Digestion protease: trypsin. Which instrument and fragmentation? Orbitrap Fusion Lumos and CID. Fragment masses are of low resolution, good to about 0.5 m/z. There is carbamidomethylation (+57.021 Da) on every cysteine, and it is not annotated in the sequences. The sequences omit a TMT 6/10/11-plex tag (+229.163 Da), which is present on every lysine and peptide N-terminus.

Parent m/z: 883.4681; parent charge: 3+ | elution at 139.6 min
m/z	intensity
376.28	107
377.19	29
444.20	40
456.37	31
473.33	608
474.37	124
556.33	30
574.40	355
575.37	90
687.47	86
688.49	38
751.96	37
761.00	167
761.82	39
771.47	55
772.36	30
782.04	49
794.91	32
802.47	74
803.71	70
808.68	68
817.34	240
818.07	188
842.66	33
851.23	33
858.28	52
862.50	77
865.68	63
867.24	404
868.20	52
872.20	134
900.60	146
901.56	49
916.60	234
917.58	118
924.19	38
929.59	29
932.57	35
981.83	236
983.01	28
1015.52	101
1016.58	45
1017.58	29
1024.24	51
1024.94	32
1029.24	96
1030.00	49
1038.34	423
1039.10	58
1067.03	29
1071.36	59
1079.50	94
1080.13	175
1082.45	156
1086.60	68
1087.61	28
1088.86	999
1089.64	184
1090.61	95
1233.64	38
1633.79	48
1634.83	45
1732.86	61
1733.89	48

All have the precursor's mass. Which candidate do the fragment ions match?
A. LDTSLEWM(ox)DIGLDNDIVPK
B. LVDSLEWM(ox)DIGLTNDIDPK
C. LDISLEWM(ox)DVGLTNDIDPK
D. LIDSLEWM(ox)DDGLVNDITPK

Choice D (LIDSLEWM(ox)DDGLVNDITPK).

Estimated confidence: 99%
Ions assigned: [(376.28, "y1"), (377.19, "y1 isotope"), (456.37, "b2"), (473.33, "y2"), (474.37, "y2 isotope"), (556.33, "y3-H2O"), (574.40, "y3"), (575.37, "y3 isotope"), (687.47, "y4"), (688.49, "y4 isotope"), (751.96, "b11-H2O^2"), (761.00, "b11^2"), (771.47, "b5"), (772.36, "b5 isotope"), (782.04, "y12^2"), (802.47, "y5"), (817.34, "b12^2"), (867.24, "b13^2"), (900.60, "b6"), (901.56, "b6 isotope"), (916.60, "y6"), (917.58, "y6 isotope"), (924.19, "b14^2"), (981.83, "b15^2"), (1015.52, "y7"), (1016.58, "y7 isotope"), (1029.24, "b16-H2O^2"), (1038.34, "b16^2"), (1079.50, "b17-H2O^2"), (1086.60, "b7"), (1087.61, "b7 isotope"), (1088.86, "b17^2"), (1233.64, "b8"), (1633.79, "b12"), (1634.83, "b12 isotope"), (1732.86, "b13"), (1733.89, "b13 isotope")]